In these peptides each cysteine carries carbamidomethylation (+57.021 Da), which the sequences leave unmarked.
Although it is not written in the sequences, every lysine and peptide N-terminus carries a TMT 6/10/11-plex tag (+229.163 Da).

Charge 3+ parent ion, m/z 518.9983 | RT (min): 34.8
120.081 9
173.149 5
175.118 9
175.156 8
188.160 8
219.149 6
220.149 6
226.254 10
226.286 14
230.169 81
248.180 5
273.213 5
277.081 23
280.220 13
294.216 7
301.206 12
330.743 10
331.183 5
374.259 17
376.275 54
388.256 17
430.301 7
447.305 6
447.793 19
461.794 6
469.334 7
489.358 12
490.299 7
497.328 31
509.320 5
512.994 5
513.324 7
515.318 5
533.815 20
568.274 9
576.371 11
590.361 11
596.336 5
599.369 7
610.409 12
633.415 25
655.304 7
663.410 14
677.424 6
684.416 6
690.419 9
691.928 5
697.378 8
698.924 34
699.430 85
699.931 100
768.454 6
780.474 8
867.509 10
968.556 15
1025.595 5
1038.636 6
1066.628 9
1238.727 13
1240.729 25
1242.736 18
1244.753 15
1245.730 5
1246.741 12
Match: KTSFGSLK
Confidence: secure
Not ruled out: -
Chemical formula: C63[13C]12H126N13[15N]3O18 | Calculated mass: 1553.9750 Da | Precursor mass error: -1.2 ppm | Cleavages seen: 7 of 7 | Protein: NADH dehydrogenase [ubiquinone] flavoprotein 1, mitochondrial (NDUFV1, P49821) | Residues: 29-36 | Taxon: Homo sapiens | Precursor neutral mass: 1553.973 Da
Peak assignments: immonium F 120.081 | intact tag 230.169 | b1++ 294.216 | y1 376.275 | b3++ 388.256 | b4++ 461.794 | y2 489.358 | b5++ 490.299 | parent-H2O+++ 512.994 | parent-NH3+++ 513.324 | b6++ 533.815 | b7++ 590.361 | y4 633.415 | y5 780.474 | y6 867.509 | y7 968.556 | a6 1038.636 | b6 1066.628

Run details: Biological source: Homo sapiens. Sample conditions: strain: SaOS-2; material: osteosarcoma cells; tmt mix: MST4 overexpression and empty vector control, three replicates each. The digestion used trypsin. Spectra were recorded on Orbitrap Fusion using HCD fragmentation.